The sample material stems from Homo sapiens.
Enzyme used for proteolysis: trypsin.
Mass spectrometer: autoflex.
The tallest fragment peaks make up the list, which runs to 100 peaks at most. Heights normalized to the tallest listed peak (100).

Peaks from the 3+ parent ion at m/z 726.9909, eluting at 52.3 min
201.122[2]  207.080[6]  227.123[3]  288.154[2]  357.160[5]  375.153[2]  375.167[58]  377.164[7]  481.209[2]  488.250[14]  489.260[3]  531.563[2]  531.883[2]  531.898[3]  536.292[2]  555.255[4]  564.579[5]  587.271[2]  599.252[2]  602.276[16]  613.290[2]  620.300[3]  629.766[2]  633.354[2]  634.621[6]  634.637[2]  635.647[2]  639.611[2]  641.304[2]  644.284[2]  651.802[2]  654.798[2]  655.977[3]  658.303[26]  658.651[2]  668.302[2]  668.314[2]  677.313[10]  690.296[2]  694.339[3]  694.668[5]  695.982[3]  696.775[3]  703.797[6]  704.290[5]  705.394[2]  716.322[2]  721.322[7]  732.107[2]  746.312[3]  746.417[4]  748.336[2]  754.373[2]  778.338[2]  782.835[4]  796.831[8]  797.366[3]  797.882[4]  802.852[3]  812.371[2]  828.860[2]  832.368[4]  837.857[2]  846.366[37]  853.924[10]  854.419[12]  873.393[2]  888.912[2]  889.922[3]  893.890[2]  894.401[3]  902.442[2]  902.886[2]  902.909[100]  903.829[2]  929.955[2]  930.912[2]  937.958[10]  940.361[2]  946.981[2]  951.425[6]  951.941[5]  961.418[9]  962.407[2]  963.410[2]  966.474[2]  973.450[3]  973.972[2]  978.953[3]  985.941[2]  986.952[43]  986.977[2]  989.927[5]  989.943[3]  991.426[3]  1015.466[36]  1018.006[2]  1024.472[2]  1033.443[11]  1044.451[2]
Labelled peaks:
  201.12 b2
  207.08 y2
  288.15 b3
  357.16 y4-H2O
  375.17 y4
  481.21 b10-H3PO4++
  488.25 y5
  536.29 internal-IHWV
  654.80 b13-H3PO4++
  694.34 p-H3PO4+++
  694.67 p-H3PO4+++ 13C
  703.80 b13++
  721.32 p-NH3+++
  778.34 b7
  796.83 b14++
  797.37 b15-H3PO4++
  846.37 b15++
  853.92 b16-H3PO4++
  854.42 b16-H3PO4++ 13C
  893.89 b16-H2O++
  902.44 b17-H3PO4++
  902.91 b16++
  937.96 b18-H3PO4++
  951.43 b17++
  961.42 b10-H3PO4
  966.47 b19-H3PO4++
  986.95 b18++
  989.94 y18++
  1015.47 b19++
  1033.44 y19++
Putative peptide: LSSESHHGGS[Phospho]PIHWVLPAGM, firm, 98%
Formula: C93H140N27O30PS
Precursor mass error: -9.6 ppm
Backbone bonds with an ion: 11 of 19
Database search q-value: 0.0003
Protein match: YTH domain-containing protein 1 (YTHDC1, Q96MU7)
Location: 415-434
Observed mass: 2177.951 Da
Order taken from the database: E4-H7, G8-H13